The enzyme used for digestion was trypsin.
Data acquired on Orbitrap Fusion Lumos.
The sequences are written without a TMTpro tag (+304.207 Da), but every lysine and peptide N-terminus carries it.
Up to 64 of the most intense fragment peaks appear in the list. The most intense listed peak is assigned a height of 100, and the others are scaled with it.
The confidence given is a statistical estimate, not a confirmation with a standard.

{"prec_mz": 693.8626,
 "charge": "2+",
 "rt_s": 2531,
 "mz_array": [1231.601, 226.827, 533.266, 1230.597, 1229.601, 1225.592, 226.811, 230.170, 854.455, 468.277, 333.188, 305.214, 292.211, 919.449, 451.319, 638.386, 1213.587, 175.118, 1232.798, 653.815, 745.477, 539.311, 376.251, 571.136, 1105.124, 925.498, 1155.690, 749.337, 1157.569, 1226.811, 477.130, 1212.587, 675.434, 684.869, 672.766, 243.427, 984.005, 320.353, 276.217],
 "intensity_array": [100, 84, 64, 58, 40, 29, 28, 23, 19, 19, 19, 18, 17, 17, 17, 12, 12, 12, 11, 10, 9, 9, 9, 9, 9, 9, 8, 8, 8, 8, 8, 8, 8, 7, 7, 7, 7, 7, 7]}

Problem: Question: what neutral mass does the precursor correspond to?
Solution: The expression (m/z − 1.00728) × 2 evaluates to 1385.711 Da.

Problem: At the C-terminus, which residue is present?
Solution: R (arginine).

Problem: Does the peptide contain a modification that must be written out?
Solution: None to report.

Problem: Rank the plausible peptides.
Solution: YAVTDAESAR
How sure: 0.99
Other candidates: none close

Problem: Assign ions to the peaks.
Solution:
y1	175.118
y3	333.188
y5	533.266
y7	749.337
y9	919.449
b1	468.277
b2	539.311
b3	638.386
b5	854.455
b6	925.498
b9	1212.587
precursor-H2O++	684.869
cleaved tag	305.214

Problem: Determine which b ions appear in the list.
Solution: b1, b2, b3, b5, b6 and b9.